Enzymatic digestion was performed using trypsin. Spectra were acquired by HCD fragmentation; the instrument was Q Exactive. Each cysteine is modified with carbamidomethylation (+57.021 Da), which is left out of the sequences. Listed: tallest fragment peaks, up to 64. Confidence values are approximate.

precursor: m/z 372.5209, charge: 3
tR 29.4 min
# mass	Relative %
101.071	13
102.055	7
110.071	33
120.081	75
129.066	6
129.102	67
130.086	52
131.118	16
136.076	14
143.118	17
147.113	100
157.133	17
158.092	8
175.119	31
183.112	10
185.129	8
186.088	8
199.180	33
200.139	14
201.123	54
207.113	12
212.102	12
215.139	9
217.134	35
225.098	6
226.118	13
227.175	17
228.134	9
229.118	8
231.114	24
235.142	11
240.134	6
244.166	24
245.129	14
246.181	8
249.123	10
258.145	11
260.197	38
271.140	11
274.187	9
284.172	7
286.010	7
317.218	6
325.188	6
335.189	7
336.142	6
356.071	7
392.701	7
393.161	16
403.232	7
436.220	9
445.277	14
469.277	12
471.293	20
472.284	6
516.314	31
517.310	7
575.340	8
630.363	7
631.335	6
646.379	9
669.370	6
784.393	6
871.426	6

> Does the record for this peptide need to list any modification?
Yes. To be listed: deamidation on N4.

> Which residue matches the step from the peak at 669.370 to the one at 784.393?
They sit 115.023 apart, and that matches asparagine (N) with deamidation (residue mass 115.027).

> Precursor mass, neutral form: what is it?
Computed: 1114.541 Da. Method: (m/z − 1.00728) × 3.

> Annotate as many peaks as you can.
  110.071 immonium H
  120.081 immonium F
  129.102 y1-18
  130.086 y1-17
  147.113 y1
  217.134 a2
  245.129 b2
  260.197 y2
  335.189 y6^2
  336.142 b6^2
  392.701 y7^2
  393.161 b7^2
  436.220 y8^2
  445.277 y4
  669.370 y6
  784.393 y7
  871.426 y8

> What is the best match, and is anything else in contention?
1. PFSN[Deamidated]SHNALK: confident

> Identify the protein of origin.
Creatine kinase B-type (CKB, P12277, Homo sapiens), residues 2 to 11.

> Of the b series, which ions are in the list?
b2, b6 and b7.

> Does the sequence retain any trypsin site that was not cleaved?
No missed sites.

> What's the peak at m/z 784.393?
The ion y7 gives the peak at m/z 784.393; it corresponds to the last 7 residues (NSHNALK), charge 1+.